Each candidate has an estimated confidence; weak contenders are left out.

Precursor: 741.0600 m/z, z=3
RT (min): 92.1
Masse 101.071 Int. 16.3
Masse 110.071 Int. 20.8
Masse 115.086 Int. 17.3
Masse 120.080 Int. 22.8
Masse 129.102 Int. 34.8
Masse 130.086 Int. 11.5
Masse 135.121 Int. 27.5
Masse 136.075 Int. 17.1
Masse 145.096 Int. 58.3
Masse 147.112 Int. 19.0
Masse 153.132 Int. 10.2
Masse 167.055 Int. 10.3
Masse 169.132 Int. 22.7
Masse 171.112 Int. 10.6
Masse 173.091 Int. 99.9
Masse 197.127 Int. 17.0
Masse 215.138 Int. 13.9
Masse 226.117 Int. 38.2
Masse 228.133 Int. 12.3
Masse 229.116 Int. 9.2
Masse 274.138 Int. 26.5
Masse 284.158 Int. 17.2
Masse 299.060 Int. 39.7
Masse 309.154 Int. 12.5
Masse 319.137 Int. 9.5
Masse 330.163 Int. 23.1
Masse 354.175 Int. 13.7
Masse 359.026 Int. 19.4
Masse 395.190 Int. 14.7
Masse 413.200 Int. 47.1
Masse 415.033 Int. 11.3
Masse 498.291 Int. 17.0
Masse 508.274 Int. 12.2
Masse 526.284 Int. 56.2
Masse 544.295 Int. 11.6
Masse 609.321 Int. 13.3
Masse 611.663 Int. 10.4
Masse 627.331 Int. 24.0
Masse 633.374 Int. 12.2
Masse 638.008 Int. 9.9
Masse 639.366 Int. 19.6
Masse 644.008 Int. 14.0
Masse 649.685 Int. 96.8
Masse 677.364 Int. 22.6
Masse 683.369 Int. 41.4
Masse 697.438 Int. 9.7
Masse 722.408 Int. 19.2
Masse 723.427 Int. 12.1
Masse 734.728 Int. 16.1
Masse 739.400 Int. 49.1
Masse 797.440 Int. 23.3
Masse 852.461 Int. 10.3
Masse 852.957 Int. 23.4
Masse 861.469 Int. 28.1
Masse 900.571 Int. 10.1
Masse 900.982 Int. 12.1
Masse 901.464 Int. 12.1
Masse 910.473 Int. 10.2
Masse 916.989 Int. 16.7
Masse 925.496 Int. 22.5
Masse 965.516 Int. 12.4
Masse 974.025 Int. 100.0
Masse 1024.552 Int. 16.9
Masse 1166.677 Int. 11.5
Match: TATPQQAQEVHEKLRGWLK at M+1 [90%]
Calculated mass: 2219.1811 Da
Matched intensity: 49%
Backbone bonds with an ion: 9 of 18
From protein: Triosephosphate isomerase (TPI1, P60174)
Stretches of unproven order: T1-A2, A7-E9, H11-E12, K13-L18
Assigned peaks: y16²⁺ = 974.025 | b2 = 173.091 | y16³⁺ = 649.685 | a2 = 145.096 | y17³⁺ = 683.369 | y1-H2O = 129.102 | y14²⁺ = 861.469 | b3 = 274.138 | y14-NH3²⁺ = 852.957 | y13²⁺ = 797.440 | y15²⁺ = 925.496 | Imm-H = 110.071 | y1 = 147.112 | y17²⁺ = 1024.552 | y15-NH3²⁺ = 916.989 | Imm-Q = 101.071 | p-H2O³⁺ = 734.728 | internal-PQQ = 354.175 | y16-NH3²⁺ = 965.516 | y10²⁺ = 633.374 | y9 = 1166.677 | y1-NH3 = 130.086 | y14-H2O²⁺ = 852.461 | y7 = 900.571

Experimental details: Organism of origin: Homo sapiens. The digesting enzyme was trypsin. Which fragmentation method? HCD.